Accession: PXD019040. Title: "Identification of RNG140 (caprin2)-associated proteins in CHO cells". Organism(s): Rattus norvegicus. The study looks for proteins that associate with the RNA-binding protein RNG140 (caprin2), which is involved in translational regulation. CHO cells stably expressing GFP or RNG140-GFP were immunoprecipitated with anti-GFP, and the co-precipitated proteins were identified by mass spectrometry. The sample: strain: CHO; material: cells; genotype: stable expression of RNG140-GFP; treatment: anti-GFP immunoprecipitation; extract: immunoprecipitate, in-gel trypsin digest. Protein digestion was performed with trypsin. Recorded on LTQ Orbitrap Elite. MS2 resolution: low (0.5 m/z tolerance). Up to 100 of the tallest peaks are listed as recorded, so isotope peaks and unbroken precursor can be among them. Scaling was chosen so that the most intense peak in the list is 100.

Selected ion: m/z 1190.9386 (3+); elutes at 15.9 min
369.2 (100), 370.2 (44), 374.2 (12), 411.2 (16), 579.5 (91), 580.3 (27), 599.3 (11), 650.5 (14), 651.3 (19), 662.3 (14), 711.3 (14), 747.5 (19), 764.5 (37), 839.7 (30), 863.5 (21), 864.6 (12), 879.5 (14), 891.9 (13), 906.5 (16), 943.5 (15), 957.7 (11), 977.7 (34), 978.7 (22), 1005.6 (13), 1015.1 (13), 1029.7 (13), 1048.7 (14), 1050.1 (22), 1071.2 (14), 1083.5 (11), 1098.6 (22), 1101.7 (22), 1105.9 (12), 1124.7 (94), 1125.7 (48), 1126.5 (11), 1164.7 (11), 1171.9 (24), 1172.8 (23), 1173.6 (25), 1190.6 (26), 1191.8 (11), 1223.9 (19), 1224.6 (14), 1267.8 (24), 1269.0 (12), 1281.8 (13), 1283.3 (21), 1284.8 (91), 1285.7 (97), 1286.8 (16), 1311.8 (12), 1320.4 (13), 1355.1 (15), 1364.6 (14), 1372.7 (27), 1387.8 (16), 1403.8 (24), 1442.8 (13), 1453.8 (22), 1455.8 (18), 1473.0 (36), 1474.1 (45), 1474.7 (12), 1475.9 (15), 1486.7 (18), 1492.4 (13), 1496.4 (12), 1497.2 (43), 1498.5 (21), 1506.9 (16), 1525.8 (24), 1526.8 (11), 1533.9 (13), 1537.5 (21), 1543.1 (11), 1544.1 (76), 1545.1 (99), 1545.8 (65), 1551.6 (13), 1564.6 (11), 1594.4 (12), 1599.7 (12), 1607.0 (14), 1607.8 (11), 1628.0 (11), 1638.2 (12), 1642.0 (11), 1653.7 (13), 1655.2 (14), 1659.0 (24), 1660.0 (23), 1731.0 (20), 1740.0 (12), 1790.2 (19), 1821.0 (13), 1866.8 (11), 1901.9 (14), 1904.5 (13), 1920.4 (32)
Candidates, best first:
#1 GFQLPPASGSSAAISTAPFQAMQTVFN[+0.9840]VNAPLPPR - 35%
#2 GFQLPPASGSSAAISTAPFQAMQ[+0.9840]TVFNVNAPLPPR - 20%
#3 GFQ[+0.9840]LPPASGSSAAISTAPFQAMQTVFNVNAPLPPR - 20%
Localization is not certain.
Annotated peaks, assuming the first: 369.2 is y3; 579.5 is y5; 580.3 is y5 iso1; 650.5 is y6; 711.3 is b7; 747.5 is y7-17; 764.5 is y7; 863.5 is y8; 864.6 is y8 iso1; 1029.7 is b11; 1050.1 is y19^2; 1083.5 is b12-17; 1223.9 is b25^2; 1224.6 is y11; 1267.8 is b14-17; 1284.8 is b14; 1355.1 is b27^2; 1453.8 is y13; 1455.8 is b16-17; 1473.0 is b16; 1544.1 is b17; 1545.1 is b31^2